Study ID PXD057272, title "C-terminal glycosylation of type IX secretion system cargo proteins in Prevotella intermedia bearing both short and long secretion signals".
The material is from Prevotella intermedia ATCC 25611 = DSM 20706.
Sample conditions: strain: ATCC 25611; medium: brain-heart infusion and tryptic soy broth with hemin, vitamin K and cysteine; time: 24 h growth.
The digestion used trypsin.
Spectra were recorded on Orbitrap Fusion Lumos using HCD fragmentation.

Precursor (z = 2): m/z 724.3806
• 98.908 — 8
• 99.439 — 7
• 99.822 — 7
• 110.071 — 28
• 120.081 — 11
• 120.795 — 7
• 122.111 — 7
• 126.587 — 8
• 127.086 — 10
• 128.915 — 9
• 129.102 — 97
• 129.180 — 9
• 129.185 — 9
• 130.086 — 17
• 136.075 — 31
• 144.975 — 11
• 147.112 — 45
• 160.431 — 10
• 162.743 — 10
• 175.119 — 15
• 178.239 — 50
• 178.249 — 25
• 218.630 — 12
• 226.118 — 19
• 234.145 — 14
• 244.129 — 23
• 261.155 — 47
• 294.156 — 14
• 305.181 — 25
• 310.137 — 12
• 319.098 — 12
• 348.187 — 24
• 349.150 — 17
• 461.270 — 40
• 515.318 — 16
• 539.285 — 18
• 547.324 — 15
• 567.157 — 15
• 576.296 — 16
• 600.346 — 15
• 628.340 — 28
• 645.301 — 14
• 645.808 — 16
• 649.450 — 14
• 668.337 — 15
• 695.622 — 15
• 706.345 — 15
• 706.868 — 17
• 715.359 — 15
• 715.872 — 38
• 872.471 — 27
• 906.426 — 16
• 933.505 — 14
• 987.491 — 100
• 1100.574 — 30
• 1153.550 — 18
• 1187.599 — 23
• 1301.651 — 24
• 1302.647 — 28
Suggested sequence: ERTQILMDLSNK (confidence 0.99)
Modifications: none
Chemical formula: C60H106N18O21S
Calculated mass: 1446.7501 Da
Precursor mass error: -2.4 ppm
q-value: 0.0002
Labelled peaks:
y1-18	129.10
y1-17	130.09
y1	147.11
y2-17	244.13
y2	261.16
y3	348.19
y4	461.27
y5	576.30
a5	600.35
b5	628.34
precursor-17^2	715.87
b7	872.47
y8	933.51
b8	987.49
b9	1100.57
b10	1187.60
b11	1301.65
b11 13C	1302.65